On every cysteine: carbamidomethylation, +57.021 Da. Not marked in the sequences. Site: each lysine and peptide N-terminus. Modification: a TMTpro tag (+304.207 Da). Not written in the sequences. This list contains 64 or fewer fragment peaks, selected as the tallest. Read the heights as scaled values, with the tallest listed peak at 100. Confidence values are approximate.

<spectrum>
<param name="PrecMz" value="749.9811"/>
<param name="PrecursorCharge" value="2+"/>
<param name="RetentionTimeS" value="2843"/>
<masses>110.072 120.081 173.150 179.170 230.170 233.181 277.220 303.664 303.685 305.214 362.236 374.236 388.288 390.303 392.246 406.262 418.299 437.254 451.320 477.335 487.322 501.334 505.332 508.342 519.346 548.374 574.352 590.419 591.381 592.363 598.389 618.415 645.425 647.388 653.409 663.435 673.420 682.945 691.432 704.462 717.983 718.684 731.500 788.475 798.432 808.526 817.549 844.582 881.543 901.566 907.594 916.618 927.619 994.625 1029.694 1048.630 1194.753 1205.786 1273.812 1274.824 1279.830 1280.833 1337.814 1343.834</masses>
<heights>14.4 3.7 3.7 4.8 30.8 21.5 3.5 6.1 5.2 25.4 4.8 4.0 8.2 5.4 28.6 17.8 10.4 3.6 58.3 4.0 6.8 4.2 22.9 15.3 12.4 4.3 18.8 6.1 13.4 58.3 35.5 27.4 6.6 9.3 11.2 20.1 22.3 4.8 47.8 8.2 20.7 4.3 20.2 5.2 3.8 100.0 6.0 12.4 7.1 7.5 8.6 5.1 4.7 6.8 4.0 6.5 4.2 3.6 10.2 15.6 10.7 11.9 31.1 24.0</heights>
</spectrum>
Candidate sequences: {"SISVPIFK": "99%"}
Modifications: only the fixed ones
Calculated monoisotopic mass: 1497.9416 Da
Intensity explained: 50%
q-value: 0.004
Termini: one end was not made by the enzyme
Residues whose order the peaks leave open: P5-I6
Labelled peaks: 120.081 = immonium F | 305.214 = whole tag | 392.246 = b1 | 451.320 = y1 | 477.335 = a2 | 487.322 = b2-H2O | 505.332 = b2 | 574.352 = b3-H2O | 592.363 = b3 | 598.389 = y2 | 663.435 = a4 | 673.420 = b4-H2O | 691.432 = b4 | 808.526 = y4 | 901.566 = b6 | 907.594 = y5 | 994.625 = y6 | 1048.630 = b7

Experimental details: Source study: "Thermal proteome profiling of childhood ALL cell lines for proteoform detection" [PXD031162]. Sample species: Homo sapiens. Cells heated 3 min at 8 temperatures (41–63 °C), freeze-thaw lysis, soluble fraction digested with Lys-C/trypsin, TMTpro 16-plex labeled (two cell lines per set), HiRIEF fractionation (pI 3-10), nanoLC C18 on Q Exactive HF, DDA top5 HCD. The sample was digested using trypsin. The mass spectrometer used was Q Exactive HF, with HCD as the fragmentation method.